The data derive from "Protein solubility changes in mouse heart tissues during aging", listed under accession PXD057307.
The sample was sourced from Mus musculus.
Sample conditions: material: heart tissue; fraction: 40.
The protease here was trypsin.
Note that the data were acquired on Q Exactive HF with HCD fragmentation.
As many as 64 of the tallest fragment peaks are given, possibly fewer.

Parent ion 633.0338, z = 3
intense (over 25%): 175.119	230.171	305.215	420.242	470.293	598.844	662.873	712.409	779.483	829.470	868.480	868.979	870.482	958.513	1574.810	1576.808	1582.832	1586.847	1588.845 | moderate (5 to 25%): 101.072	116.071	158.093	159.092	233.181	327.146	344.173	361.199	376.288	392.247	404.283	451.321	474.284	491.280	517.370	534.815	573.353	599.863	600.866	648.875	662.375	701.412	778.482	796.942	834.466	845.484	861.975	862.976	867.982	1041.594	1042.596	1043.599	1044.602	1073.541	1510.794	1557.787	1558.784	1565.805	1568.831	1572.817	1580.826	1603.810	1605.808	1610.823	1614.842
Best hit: [TMTpro]-SK[TMTpro]DEQQVIWR
Reliability: 99%
Modified residues: a TMTpro tag on the N-terminus and a TMTpro tag on K2
Calculated monoisotopic mass: 1896.0714 Da
Intensity explained: 36%
Bonds covered: 9 of 9
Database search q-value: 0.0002
Source protein: Macrophage mannose receptor 1 (Mrc1, Q61830)
Observed mass: 1896.080 Da
Annotated peaks: y1 = 175.119 | y2 = 361.199 | y3 = 474.284 | y4 = 573.353 | y5 = 701.412 | y6 = 829.470 | y7 = 958.513 | y8 = 1073.541 | b1 = 392.247 | b3^2 = 470.293 | b4^2 = 534.815 | b5^2 = 598.844 | b6^2 = 662.873 | b7^2 = 712.409 | y1-NH3 = 158.093 | y2-NH3 = 344.173 | imm Q = 101.072 | imm W = 159.092 | cleaved tag = 305.215